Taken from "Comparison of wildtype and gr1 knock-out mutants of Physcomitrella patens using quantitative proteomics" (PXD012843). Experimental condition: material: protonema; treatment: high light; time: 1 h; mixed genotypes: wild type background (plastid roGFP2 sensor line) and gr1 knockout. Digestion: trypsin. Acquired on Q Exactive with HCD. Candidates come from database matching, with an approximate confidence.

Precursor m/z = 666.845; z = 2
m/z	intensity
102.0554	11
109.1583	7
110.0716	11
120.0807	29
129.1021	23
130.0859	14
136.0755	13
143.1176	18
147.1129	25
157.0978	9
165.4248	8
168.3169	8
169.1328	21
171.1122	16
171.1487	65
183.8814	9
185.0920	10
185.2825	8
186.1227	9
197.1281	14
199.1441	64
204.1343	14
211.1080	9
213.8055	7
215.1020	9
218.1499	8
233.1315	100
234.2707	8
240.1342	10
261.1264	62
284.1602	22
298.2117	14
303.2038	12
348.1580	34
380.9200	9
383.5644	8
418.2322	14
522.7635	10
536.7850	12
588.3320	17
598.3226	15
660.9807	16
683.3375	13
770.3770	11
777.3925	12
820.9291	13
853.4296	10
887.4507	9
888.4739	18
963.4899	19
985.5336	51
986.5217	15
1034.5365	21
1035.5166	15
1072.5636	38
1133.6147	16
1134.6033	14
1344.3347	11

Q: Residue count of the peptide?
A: 13 residues long.

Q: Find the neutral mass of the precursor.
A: (m/z − 1.00728) × 2 = 1331.675 Da.

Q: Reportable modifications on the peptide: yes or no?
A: Yes. What should be reported: oxidation on M1.

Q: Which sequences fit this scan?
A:
- M[Oxidation]ISPSNVAVDVGK (0.99)

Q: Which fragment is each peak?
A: 233.1315 (a2); 261.1264 (b2); 985.5336 (y10); 1072.5636 (y11); 348.1580 (b3); 147.1129 (y1); 129.1021 (y1-H2O); 284.1602 (b3-CH4SO); 888.4739 (y9); 588.3320 (y6); 197.1281 (b2-CH4SO); 418.2322 (y4); 130.0859 (y1-NH3); 204.1343 (y2); 303.2038 (y3); 536.7850 (y11++); 186.1227 (y2-H2O)

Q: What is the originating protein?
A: Geranylgeranyl diphosphate reductase, chloroplastic (LOC112295439, A9U1T8), residues 180 to 192; the same sequence is also encoded elsewhere (other genes: 2).

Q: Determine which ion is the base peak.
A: m/z 233.1315 is labelled a2, which refers to the first 2 residues (MI), charge 1+, minus CO.

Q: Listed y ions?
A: y1, y2, y3, y4, y6, y9, y10 and y11.